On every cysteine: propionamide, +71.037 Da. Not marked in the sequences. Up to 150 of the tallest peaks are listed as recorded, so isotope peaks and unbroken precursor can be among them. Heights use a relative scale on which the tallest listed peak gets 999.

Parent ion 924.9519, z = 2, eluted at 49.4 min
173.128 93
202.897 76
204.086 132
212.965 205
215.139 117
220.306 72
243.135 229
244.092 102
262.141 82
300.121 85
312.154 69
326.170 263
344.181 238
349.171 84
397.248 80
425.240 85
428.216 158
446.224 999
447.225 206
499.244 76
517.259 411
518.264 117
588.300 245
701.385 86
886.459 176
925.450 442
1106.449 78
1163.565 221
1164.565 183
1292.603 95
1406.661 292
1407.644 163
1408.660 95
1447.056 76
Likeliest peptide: IETVNESW[Trp->Kynurenin]NALAAPSDK
Confidence in the match: strong
Matched intensity: 74%; Backbone bonds with an ion: 12 of 16; Species: Bos taurus; Order not shown by the fragments: I1-E2, S7-W8, N9-A10, D16-K17
Peak annotations:
- 215.139: a2
- 243.135: b2
- 244.092: int(NE)
- 262.141: y2
- 300.121: int(PSD)
- 326.170: b3-H2O
- 344.181: b3
- 349.171: y3
- 425.240: b4-H2O
- 428.216: y4-H2O
- 446.224: y4
- 447.225: y4 M+1
- 499.244: y5-H2O
- 517.259: y5
- 518.264: y5 M+1
- 588.300: y6
- 701.385: y7
- 886.459: y9
- 1163.565: y11
- 1164.565: y11 M+1
- 1292.603: y12
- 1406.661: y13

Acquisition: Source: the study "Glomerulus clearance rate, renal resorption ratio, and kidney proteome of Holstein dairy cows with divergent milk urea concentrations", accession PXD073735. Taxon: Bos taurus. Recorded for this sample: strain: German Holstein; material: kidney cortex and medulla; medium: total mixed ration, 15% crude protein. The sample was digested using trypsin. The peptides were measured on Q Exactive HF.